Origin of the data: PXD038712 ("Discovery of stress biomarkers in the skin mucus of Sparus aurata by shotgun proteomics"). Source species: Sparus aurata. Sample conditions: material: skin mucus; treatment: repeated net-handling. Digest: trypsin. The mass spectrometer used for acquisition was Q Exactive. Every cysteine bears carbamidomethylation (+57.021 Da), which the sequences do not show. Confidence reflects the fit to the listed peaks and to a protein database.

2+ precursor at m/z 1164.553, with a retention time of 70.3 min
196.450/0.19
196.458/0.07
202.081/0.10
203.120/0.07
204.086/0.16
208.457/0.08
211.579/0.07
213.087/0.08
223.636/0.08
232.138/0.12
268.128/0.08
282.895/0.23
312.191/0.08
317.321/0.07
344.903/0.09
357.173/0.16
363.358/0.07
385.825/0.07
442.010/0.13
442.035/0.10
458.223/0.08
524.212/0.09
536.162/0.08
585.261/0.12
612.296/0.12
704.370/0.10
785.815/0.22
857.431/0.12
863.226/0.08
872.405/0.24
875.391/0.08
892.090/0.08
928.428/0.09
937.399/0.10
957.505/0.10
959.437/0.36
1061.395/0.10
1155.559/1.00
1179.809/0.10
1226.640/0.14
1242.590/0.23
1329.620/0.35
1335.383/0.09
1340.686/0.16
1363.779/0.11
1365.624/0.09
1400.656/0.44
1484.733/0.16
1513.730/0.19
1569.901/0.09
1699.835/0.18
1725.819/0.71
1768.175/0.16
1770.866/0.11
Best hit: SISNSNPDLASSPVSPDEEVQR, fairly high
Explained intensity: 48%
Bond coverage: 8 of 21
Protein's organism: Sparus aurata
Residues whose order the peaks leave open: S1-N6, P7-D8, P13-V14, P16-R22
Peak labels:
y10	1155.559
y16	1725.819
y13	1400.656
y8	959.437
y12	1329.620
y7	872.405
y11	1242.590
y14	1513.730
internal EVQ	357.173
b6-H2O	585.261
internal SN	202.081
b9	928.428
internal PD	213.087